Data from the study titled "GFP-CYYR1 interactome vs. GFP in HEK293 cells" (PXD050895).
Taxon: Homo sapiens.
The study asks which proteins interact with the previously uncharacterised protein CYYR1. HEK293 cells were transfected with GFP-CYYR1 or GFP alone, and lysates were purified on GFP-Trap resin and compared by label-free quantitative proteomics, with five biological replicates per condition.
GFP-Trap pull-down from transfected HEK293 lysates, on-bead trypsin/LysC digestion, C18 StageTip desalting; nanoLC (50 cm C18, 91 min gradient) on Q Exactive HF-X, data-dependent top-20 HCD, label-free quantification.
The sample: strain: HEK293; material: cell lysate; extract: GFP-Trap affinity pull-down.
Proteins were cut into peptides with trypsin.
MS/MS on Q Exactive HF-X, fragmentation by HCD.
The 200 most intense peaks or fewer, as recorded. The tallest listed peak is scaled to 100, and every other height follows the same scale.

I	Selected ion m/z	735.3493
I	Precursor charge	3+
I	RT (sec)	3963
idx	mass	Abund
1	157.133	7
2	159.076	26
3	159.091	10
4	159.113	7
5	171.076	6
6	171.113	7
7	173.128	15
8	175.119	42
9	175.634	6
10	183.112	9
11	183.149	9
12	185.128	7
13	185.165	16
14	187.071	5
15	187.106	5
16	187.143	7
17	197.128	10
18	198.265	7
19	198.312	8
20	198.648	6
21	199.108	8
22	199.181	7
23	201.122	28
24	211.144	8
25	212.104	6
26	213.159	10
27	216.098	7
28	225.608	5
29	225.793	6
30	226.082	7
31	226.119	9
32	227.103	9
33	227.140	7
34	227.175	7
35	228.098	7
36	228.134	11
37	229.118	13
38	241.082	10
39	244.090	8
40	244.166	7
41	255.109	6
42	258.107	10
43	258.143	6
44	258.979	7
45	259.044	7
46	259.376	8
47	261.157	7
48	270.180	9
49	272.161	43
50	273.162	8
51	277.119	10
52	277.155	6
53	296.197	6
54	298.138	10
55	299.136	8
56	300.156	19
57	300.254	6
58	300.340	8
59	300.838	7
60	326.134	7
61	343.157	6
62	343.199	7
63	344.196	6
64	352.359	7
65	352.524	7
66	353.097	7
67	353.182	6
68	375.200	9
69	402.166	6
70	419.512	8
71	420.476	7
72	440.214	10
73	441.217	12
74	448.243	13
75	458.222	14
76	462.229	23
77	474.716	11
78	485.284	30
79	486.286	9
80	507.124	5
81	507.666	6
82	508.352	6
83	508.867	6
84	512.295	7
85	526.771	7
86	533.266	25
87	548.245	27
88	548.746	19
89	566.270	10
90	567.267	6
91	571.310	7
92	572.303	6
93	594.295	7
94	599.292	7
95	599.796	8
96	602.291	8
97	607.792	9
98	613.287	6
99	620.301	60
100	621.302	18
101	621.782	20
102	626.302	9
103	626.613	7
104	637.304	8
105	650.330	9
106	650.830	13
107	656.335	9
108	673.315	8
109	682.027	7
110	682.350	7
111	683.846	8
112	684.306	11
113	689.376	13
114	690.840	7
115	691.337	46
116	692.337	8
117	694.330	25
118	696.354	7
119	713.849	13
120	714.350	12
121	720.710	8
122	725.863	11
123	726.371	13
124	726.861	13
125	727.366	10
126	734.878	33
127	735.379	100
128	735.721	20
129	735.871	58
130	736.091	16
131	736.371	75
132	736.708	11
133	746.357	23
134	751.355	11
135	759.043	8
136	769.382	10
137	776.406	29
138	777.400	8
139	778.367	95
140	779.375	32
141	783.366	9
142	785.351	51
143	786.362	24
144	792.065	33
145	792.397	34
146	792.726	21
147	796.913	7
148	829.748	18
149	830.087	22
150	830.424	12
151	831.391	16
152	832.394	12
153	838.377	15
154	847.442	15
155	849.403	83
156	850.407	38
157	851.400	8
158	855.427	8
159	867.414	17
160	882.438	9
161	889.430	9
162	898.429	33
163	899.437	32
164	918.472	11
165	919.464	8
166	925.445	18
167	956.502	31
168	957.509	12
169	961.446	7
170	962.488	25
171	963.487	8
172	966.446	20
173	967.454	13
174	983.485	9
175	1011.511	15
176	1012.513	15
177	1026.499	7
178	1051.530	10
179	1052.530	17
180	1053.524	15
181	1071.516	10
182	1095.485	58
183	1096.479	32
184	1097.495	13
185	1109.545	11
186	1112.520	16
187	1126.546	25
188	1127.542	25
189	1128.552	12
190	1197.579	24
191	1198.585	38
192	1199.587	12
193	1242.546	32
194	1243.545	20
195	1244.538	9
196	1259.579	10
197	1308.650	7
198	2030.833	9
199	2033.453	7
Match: DRFFQGSQEFLASASASAER
Probability: 99%
Other possibilities: none
PTMs: none; Formula: C95H142N28O33; Calculated mass: 2203.0294 Da; Share of listed intensity explained: 33%; From protein: Zinc finger CCCH-type antiviral protein 1 (ZC3HAV1, Q7Z2W4); Location: 251-270; Observed mass: 2203.026 Da; Residues the ladder does not order: D1-F4, A18-E19
Annotated peaks:
m/z 175.12: y1
m/z 375.20: y3
m/z 462.23: y4
m/z 533.27: y5
m/z 620.30: y6
m/z 691.34: y7
m/z 778.37: y8
m/z 849.40: y9
m/z 962.49: y10
m/z 1109.55: y11
m/z 683.85: y13^2+
m/z 566.27: b4
m/z 694.33: b5
m/z 751.36: b6
m/z 838.38: b7
m/z 966.45: b8
m/z 1095.49: b9
m/z 548.25: b9^2+
m/z 1242.55: b10
m/z 621.78: b10^2+
m/z 713.85: b12^2+
m/z 602.29: y6-18
m/z 673.32: y7-18
m/z 831.39: y9-18
m/z 255.11: b2-17
m/z 474.72: b8-18^2+
m/z 272.16: LAS internal
m/z 343.20: LASA internal
m/z 273.16: LAS internal 13C
m/z 548.75: b9^2+ 13C
m/z 621.30: y6 13C
m/z 692.34: y7 13C
m/z 714.35: b12^2+ 13C
m/z 779.38: y8 13C
m/z 832.39: y9-18 13C
m/z 850.41: y9 13C
m/z 963.49: y10 13C
m/z 967.45: b8 13C
m/z 1096.48: b9 13C
m/z 1243.55: b10 13C
m/z 1244.54: b10 13C2